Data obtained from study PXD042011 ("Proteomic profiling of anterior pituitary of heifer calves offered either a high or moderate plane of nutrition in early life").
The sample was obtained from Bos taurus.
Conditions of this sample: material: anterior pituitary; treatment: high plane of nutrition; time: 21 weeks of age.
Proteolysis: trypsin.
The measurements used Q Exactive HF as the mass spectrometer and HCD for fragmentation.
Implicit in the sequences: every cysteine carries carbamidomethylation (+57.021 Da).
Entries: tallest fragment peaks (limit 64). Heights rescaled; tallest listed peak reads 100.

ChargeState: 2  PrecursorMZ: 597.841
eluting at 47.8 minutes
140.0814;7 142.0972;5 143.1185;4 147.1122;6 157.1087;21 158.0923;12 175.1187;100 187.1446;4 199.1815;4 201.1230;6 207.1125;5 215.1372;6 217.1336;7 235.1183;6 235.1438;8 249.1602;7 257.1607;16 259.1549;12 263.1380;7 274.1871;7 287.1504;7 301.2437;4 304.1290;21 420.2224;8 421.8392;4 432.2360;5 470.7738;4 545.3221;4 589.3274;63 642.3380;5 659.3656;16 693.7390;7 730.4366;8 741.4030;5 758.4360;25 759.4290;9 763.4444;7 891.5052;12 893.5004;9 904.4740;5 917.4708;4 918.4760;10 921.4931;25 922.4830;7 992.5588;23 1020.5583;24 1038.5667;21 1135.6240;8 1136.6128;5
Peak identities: 157.11 y1-18, 158.09 y1-17, 175.12 y1, 235.14 VY-28 internal, 257.16 y2-17, 263.14 VY internal, 274.19 y2, 287.15 b2-17, 420.22 y3-17, 432.24 b3, 545.32 b4, 589.33 parent-17^2+, 642.34 b5-17, 659.37 b5, 730.44 a6, 741.40 b6-17, 758.44 b6, 763.44 y6, 891.51 y7, 893.50 a7, 904.47 b7-17, 921.49 b7, 1020.56 b8, 1038.57 y8
Candidate peptides: {"RFQINVYVR": "confident"}
Formula: C55H87N17O13
Matched intensity: 70%
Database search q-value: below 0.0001
Protein: SCARB2 protein (SCARB2, A6QQP4)
Protein positions: 382-390
Taxon: Bos taurus
Neutral mass: 1193.667 Da
Order not fixed by the main ion series: none